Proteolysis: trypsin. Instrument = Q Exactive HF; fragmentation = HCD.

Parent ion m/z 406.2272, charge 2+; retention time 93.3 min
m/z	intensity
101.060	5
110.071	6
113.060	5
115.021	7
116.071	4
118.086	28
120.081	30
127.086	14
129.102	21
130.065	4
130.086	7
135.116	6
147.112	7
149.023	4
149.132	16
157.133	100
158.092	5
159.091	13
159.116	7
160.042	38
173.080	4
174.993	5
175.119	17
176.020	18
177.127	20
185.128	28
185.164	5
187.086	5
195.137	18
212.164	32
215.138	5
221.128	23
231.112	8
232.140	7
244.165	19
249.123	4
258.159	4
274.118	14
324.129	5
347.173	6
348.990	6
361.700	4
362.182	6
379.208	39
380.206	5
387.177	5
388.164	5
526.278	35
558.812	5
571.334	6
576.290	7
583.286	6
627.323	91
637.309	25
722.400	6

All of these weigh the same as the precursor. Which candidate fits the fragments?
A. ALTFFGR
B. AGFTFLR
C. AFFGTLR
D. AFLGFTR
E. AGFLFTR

Choice A, ALTFFGR. In terms of matched b and y ions, the counts are 6 for A, 1 for B, 1 for C, 1 for D and 1 for E.

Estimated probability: 98%
Peak assignments: 120.08: imm. F, 157.13: a2+, 158.09: y1-NH3+, 175.12: y1+, 185.13: b2+, 215.14: LT internal, 221.13: TF-CO internal, 231.11: TF-H2O internal, 232.14: y2+, 249.12: TF internal, 361.70: y6-H2O++, 362.18: y3-NH3+, 379.21: y3+, 526.28: y4+, 627.32: y5+, 722.40: y6-H2O+